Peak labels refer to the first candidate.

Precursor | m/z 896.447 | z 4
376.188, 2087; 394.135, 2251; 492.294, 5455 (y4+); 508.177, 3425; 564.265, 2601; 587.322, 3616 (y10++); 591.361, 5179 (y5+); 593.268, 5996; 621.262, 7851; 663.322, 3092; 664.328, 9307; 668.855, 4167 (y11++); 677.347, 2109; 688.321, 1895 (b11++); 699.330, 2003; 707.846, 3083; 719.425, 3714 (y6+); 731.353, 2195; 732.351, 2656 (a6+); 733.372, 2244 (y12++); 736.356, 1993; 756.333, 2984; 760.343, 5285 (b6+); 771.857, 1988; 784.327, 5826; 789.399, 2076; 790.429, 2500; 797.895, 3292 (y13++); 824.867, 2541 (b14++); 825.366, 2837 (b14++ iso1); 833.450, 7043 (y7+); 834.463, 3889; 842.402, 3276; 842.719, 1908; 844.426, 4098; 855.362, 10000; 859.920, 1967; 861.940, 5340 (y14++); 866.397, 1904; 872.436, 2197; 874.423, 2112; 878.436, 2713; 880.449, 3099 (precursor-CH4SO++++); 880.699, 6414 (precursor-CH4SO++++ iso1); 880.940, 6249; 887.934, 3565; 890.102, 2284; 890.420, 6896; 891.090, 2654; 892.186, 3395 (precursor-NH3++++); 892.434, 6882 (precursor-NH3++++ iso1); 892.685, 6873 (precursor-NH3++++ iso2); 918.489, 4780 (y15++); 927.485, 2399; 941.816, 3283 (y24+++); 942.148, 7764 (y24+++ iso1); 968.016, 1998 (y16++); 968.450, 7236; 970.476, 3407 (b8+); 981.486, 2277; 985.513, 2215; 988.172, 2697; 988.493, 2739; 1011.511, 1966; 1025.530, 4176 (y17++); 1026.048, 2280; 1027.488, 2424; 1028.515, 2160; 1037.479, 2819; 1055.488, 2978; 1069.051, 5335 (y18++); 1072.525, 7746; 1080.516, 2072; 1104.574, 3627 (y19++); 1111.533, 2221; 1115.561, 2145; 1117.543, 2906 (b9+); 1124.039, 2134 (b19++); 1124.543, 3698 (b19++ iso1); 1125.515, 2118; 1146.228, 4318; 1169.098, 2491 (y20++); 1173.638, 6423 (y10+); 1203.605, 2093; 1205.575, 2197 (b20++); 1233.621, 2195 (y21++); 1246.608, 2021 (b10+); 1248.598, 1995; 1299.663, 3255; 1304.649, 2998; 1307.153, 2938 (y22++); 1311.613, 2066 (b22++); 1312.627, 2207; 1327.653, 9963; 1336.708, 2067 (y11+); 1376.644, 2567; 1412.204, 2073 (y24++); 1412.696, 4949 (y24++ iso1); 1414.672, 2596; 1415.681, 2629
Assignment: FSQM[Oxidation]LHPIFEEASDVIKEEYPDKNQVVFAR
Conf.: 99%
Calculated mass: 3581.7501 Da | Intensity explained: 43% | Bond coverage: 19 of 29 | From protein: Endoplasmic reticulum resident protein 44 (Erp44, Q9D1Q6) | Protein positions: 60-89

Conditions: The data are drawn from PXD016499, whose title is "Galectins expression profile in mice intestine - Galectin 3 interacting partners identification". The sample originates from Mus musculus. Recorded for this sample: strain: C57BL/6; material: jejunum enterocytes. Protein cleavage by trypsin. Fragmentation = HCD.